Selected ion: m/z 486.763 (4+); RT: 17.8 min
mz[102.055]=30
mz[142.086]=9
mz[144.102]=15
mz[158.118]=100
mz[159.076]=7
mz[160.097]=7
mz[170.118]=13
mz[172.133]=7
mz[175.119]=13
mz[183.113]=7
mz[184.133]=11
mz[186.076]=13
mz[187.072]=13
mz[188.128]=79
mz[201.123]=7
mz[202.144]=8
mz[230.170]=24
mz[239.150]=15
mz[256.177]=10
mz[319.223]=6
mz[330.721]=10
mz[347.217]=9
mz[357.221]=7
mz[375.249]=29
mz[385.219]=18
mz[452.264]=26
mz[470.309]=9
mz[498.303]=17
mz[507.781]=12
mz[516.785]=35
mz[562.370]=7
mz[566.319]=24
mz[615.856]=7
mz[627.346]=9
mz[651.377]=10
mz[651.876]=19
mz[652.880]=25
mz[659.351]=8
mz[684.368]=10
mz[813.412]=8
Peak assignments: y1 +R = 175.119, y3 2+ +QK[TMT6plex] = 330.721, y5 2+ +NE = 452.264, y6 2+ +E = 516.785, y7 2+ +V = 566.319, y9 2+ +GE = 659.351, b2 +VR = 256.177, b3 +E = 385.219, b4 +L = 498.303, b5 +E = 627.346, b6 +G = 684.368, b7 +E = 813.412, y6-H2O 2+ = 507.781, b2-NH3 = 239.150, a3 = 357.221, a4 = 470.309, immonium E = 102.055, cleaved tag = 230.170
First choice: VRELEGEVENEQK[TMT6plex]R (0.99)
Modified residues: a TMT 6/10/11-plex tag on K13
Elemental formula: C78[13C]4H139N24[15N]O29
Calculated monoisotopic mass: 1943.0275 Da
Backbone bonds with an ion: 10 of 13
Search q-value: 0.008
Order not fixed by the main ion series: V1-R2, N10-E11, Q12-K13

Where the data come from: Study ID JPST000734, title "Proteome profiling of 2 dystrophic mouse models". The sample was taken from Mus musculus. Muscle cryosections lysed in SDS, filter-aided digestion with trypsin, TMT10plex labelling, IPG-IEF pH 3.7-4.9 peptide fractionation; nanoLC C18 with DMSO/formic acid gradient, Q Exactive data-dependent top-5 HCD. Sample details: strain: C57BL/6 background; material: tibialis anterior muscle; health: mixed: healthy and Duchenne muscular dystrophy models; multiplexed genotypes: wild type, mdx, mdx52 (3 mice each); fraction: IEF fraction 63. Digestion enzyme: trypsin. MS instrument: Q Exactive | fragmentation: HCD.